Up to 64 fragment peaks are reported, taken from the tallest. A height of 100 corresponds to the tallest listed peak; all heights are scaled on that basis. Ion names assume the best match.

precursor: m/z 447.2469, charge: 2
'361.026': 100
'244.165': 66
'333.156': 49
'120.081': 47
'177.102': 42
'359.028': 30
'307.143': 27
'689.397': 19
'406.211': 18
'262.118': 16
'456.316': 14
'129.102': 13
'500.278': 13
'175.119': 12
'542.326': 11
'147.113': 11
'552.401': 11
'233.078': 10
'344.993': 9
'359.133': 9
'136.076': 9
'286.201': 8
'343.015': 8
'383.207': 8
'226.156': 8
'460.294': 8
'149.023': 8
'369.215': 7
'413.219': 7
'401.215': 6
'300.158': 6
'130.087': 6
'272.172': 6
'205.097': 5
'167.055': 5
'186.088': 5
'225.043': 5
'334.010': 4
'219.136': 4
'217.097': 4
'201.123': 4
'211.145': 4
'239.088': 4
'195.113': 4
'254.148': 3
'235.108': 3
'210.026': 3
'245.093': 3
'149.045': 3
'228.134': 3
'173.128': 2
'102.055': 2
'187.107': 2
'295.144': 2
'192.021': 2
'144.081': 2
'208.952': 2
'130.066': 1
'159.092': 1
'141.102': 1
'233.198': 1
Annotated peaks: 147.11 -> y1; 244.17 -> y2; 542.33 -> y5; 689.40 -> y6; 205.10 -> b2; 129.10 -> y1-H2O; 130.09 -> y1-NH3; 226.16 -> y2-H2O; 177.10 -> a2; 333.16 -> int(FNA); 120.08 -> imm. F
Top hit: GFFNAIPK
Conf.: fairly high, 95%
Also possible: none close
Elemental formula: C44H64N10O10
Monoisotopic mass: 892.4807 Da
Precursor error: -1.6 ppm
Intensity explained: 39%
Cleavages seen: 4 of 7
Protein match: Uncharacterized protein (CHLRE_02g097650v5, A8I274)
Taxon: Chlamydomonas reinhardtii
Observed mass: 892.479 Da

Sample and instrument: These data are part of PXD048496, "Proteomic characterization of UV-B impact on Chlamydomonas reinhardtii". Taxonomy: Chlamydomonas reinhardtii. Cells disrupted with glass beads; membrane-enriched pellet solubilized in SDS/Laemmli, stacked in NuPAGE gel, in-gel trypsin digestion; nanoLC-MS/MS on a C18 column with 120-min gradient, Q Exactive HF, label-free. Experimental condition: material: cells, membrane-enriched pellet; treatment: UV-B; time: 16 h; medium: High Salt Medium. Protease for the digest: trypsin. MS used: Q Exactive HF.